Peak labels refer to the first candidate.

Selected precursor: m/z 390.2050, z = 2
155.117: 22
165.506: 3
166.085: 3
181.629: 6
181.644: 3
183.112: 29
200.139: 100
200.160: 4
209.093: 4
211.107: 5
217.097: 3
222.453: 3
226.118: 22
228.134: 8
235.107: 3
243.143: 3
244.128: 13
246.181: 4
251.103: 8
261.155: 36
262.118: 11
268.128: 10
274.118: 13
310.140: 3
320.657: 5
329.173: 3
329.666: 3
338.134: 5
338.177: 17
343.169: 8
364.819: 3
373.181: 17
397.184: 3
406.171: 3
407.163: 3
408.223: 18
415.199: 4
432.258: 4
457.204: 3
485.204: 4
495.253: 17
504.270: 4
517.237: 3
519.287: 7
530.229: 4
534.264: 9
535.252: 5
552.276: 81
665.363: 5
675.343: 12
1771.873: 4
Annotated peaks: 261.155 is y(2); 408.223 is y(3); 495.253 is y(4); 552.276 is y(5); 665.363 is y(6); 228.134 is b(2); 243.143 is y(2)-H2O; 244.128 is y(2)-NH3; 534.264 is y(5)-H2O; 535.252 is y(5)-NH3; 211.107 is b(2)-NH3; 268.128 is b(3)-NH3; 200.139 is a(2); 217.097 is int. SF-H2O; 235.107 is int. SF; 262.118 is int. FN; 406.171 is int. GSFN
Candidates, best first:
1. NLGSFNK, high
Modifications: none; Elemental formula: C34H54N10O11; Calculated monoisotopic mass: 778.3974 Da; Share of listed intensity explained: 58%; Termini: one end was not made by the enzyme; Residues the ladder does not order: N6-K7

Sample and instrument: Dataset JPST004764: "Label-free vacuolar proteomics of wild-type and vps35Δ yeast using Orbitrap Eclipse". Sample source (organism): Saccharomyces cerevisiae. Recorded for this sample: strain: BY4741; material: isolated vacuoles; genotype: wild type; time: stationary phase. Protein digestion was performed with trypsin. Measured on Orbitrap Eclipse (HCD).